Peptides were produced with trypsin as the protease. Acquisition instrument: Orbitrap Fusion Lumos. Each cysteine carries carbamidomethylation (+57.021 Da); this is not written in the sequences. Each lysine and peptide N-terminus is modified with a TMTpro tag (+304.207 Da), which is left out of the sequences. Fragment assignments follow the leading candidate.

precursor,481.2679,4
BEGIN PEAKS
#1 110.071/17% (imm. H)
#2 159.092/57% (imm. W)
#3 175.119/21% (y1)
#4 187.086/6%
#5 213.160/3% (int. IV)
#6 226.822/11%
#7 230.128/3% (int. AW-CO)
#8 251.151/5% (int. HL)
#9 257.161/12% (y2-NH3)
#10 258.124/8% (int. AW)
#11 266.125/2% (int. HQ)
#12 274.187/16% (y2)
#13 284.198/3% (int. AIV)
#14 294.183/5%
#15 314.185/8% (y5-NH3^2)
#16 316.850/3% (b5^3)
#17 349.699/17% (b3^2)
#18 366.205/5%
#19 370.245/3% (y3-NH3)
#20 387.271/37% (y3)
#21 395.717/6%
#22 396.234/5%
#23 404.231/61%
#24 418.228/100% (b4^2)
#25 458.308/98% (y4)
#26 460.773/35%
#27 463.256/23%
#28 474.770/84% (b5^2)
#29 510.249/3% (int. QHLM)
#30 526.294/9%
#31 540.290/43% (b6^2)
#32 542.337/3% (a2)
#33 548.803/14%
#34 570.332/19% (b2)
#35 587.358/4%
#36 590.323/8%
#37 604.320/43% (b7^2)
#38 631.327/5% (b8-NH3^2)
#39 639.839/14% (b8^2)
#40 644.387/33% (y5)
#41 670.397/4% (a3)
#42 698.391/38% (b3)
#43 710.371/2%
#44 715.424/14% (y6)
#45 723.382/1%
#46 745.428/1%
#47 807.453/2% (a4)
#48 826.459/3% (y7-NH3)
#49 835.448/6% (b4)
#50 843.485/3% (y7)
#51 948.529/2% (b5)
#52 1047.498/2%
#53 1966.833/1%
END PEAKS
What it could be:
1. QHQHLMQAWAIVR | confident
Precursor mass error: -0.2 ppm
Intensity explained: 79%
Cleavages seen: 11 of 12
Order not shown by the fragments: Q1-H2